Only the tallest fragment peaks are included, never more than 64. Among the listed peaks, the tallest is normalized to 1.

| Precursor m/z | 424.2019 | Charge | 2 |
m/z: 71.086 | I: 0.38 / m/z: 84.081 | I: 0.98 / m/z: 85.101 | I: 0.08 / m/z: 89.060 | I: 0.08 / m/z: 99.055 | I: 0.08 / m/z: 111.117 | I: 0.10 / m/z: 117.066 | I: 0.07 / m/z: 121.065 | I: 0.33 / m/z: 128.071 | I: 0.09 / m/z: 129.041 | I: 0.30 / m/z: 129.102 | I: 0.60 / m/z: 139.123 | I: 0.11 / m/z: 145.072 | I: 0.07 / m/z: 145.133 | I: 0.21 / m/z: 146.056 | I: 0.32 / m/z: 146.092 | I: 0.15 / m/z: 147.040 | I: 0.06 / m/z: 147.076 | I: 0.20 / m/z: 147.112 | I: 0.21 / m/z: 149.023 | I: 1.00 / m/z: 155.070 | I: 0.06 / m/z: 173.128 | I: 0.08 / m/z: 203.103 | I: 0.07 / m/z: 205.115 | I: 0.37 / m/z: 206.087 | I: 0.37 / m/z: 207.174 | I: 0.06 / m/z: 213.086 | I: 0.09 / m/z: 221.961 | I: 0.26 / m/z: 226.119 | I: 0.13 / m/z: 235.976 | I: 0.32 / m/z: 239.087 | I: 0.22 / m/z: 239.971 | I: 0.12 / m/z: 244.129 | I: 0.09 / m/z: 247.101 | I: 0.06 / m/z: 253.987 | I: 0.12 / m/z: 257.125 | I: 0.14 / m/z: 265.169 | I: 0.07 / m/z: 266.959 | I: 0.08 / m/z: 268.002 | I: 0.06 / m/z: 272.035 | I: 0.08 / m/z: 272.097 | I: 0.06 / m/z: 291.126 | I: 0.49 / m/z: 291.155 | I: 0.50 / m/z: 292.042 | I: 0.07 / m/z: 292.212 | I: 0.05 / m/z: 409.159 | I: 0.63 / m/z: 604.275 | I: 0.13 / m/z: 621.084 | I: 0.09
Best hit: KDPDMNK [very likely]
Formula: C34H58N10O13S | Error: -1.5 ppm | Share of listed intensity explained: 21% | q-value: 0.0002 | Species: Schistosoma mansoni | Observed mass: 846.389 Da
Peak annotations: y1 at 147.112; y5 at 604.275; b2 at 244.129; y1-H2O at 129.102; b2-H2O at 226.119; imm(K-NH3) at 84.081

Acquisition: Sample: Schistosoma mansoni. Recorded for this sample: material: male posterior third (back end); time: adult, 45 days after mouse infection; sex: male. The proteins were cleaved with trypsin.